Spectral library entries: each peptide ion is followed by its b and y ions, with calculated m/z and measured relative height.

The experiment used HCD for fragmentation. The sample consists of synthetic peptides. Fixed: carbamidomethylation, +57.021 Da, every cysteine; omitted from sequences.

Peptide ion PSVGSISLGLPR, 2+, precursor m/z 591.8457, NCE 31
x 175.119, h 0.19, label y1
x 185.092, h 0.76, label b2
x 272.172, h 0.24, label y2
x 284.160, h 0.15, label b3
x 341.182, h 0.12, label b4
x 378.242, h 0.01, label y7(2+)
x 421.758, h 0.01, label y8(2+)
x 428.214, h 0.08, label b5
x 442.277, h 0.23, label y4
x 450.269, h 0.01, label y9(2+)
x 499.803, h 0.02, label y10(2+)
x 541.298, h 0.07, label b6
x 555.361, h 0.19, label y5
x 642.393, h 0.53, label y6
x 741.414, h 0.01, label b8
x 755.477, h 0.25, label y7
x 798.436, h 0.04, label b9
x 842.509, h 0.24, label y8
x 899.531, h 1.00, label y9
x 998.599, h 0.48, label y10
x 1008.572, h 0.01, label b11
x 1085.631, h 0.55, label y11

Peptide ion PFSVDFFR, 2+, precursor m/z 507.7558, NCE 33
x 175.119, h 0.16, label y1
x 245.128, h 0.17, label b2
x 322.187, h 0.03, label y2
x 332.160, h 0.07, label b3
x 469.256, h 0.35, label y3
x 584.283, h 0.15, label y4
x 683.351, h 0.14, label y5
x 770.383, h 1.00, label y6
x 917.452, h 0.66, label y7

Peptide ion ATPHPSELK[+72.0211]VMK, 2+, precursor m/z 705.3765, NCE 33
x 147.113, h 0.31, label y1
x 173.092, h 0.07, label b2
x 270.145, h 0.08, label b3
x 278.153, h 0.17, label y2
x 377.222, h 0.07, label y3
x 570.808, h 0.09, label y9(2+)
x 619.334, h 0.16, label y10(2+)
x 906.496, h 0.08, label y7
x 1003.549, h 1.00, label y8
x 1033.531, h 0.09, label b9
x 1132.600, h 0.07, label b10
x 1140.608, h 0.10, label y9

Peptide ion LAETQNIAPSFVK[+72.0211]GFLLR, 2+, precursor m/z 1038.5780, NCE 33
x 175.119, h 0.08, label y1
x 185.128, h 0.11, label b2
x 288.203, h 0.03, label y2
x 314.171, h 0.06, label b3
x 401.287, h 0.02, label y3
x 415.219, h 0.05, label b4
x 543.277, h 0.03, label b5
x 605.377, h 0.07, label y5
x 657.320, h 0.08, label b6
x 770.404, h 0.04, label b7
x 805.493, h 0.06, label y6
x 841.441, h 0.01, label b8
x 904.561, h 0.04, label y7
x 1051.630, h 0.04, label y8
x 1138.662, h 0.04, label y9
x 1235.715, h 1.00, label y10
x 1306.752, h 0.79, label y11
x 1419.836, h 0.15, label y12
x 1533.879, h 0.15, label y13
x 1661.937, h 0.03, label y14
x 1762.985, h 0.01, label y15

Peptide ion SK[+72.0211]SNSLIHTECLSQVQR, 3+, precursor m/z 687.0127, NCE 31
x 175.119, h 0.71, label y1
x 288.155, h 1.00, label b2
x 288.635, h 0.06, label b5(2+)
x 303.178, h 0.17, label y2
x 345.177, h 0.17, label b6(2+)
x 375.187, h 0.43, label b3
x 402.246, h 0.11, label y3
x 445.729, h 0.14, label y7(2+)
x 470.248, h 0.32, label b8(2+)
x 530.305, h 0.12, label y4
x 576.262, h 0.19, label b5
x 617.337, h 0.19, label y5
x 685.846, h 0.02, label y11(2+)
x 689.346, h 0.02, label b6
x 721.851, h 0.06, label b12(2+)
x 730.421, h 0.22, label y6
x 842.925, h 0.02, label y14(2+)
x 939.489, h 0.10, label b8

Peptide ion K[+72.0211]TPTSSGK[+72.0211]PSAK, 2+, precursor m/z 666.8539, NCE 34
x 147.113, h 0.59, label y1
x 218.150, h 0.07, label y2
x 302.171, h 0.23, label b2
x 330.190, h 0.06, label y6(2+)
x 366.182, h 0.05, label b7(2+)
x 402.235, h 0.39, label y4
x 514.767, h 0.10, label b9(2+)
x 516.272, h 0.23, label y10(2+)
x 602.351, h 0.42, label y5
x 659.372, h 0.09, label y6
x 731.357, h 0.05, label b7
x 746.404, h 0.11, label y7
x 833.436, h 0.35, label y8
x 934.484, h 0.25, label y9
x 1028.526, h 0.99, label b9
x 1031.537, h 1.00, label y10
x 1186.595, h 0.08, label b11